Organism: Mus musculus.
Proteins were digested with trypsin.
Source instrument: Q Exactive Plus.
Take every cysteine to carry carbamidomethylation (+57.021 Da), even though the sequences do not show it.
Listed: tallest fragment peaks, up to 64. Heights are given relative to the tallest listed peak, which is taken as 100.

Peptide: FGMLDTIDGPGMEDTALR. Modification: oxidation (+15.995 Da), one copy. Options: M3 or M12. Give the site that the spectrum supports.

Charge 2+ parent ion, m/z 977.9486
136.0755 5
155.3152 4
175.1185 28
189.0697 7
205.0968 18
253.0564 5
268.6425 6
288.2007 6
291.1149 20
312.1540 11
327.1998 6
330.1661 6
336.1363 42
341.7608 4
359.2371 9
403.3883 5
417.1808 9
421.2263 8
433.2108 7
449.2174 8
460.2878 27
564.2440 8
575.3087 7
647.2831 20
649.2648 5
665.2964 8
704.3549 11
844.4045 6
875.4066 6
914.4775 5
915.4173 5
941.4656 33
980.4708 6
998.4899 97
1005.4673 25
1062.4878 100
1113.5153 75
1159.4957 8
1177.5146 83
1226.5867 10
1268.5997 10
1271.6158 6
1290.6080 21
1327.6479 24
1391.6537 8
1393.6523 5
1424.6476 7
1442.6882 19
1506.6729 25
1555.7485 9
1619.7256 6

Ion evidence (b3+ at 336.1363, y10+ at 1062.4878 and y11+ at 1177.5146) fits M12, not M3. It is on M12, making the peptide FGMLDTIDGPGM(+15.99)EDTALR.

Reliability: high
Peak annotations: 175.1185 (y1+) | 288.2007 (y2+) | 359.2371 (y3+) | 460.2878 (y4+) | 575.3087 (y5+) | 704.3549 (y6+) | 1005.4673 (y9+) | 1062.4878 (y10+) | 1177.5146 (y11+) | 1290.6080 (y12+) | 1391.6537 (y13+) | 1506.6729 (y14+) | 205.0968 (b2+) | 336.1363 (b3+) | 449.2174 (b4+) | 564.2440 (b5+) | 665.2964 (b6+) | 941.4656 (y9-CH4SO+) | 998.4899 (y10-CH4SO+) | 1113.5153 (y11-CH4SO+) | 1159.4957 (y11-H2O+) | 1327.6479 (y13-CH4SO+) | 1555.7485 (y15-CH4SO+) | 647.2831 (b6-H2O+) | 875.4066 (b8-H2O+) | 421.2263 (a4+) | 189.0697 (internal GM) | 312.1540 (internal LDT-H2O) | 330.1661 (internal LDT) | 417.1808 (internal GMLD)